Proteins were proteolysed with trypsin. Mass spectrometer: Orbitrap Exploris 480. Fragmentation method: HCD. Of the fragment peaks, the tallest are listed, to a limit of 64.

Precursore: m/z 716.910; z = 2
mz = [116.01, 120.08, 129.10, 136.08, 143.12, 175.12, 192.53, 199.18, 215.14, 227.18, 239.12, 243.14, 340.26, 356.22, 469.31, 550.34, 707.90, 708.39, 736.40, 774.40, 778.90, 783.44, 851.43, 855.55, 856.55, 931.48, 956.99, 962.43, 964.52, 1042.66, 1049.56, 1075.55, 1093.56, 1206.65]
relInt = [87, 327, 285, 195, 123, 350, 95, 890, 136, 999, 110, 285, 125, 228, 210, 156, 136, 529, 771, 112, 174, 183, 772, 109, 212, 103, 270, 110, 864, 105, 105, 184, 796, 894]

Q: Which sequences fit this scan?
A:
#1 ILLELDGEYIVR: firm, 99%

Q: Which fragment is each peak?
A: 136.08 (imm. Y) | 175.12 (y1) | 199.18 (a2) | 215.14 (internal LE-CO) | 227.18 (b2) | 243.14 (internal LE) | 340.26 (b3) | 356.22 (internal LLE) | 469.31 (b4) | 550.34 (y4) | 707.90 (prec-H2O++) | 708.39 (prec-NH3++) | 736.40 (y6) | 851.43 (y7) | 964.52 (y8) | 1075.55 (y9-H2O) | 1093.56 (y9) | 1206.65 (y10)

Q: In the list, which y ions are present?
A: y1, y4, y6, y7, y8, y9 and y10.

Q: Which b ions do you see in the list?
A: b2, b3 and b4.

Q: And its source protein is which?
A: NADH-quinone oxidoreductase subunit D (nuoD, A0A4P6HLG8, Solidesulfovibrio carbinolicus), residues 44 to 55.

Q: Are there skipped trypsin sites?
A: None present.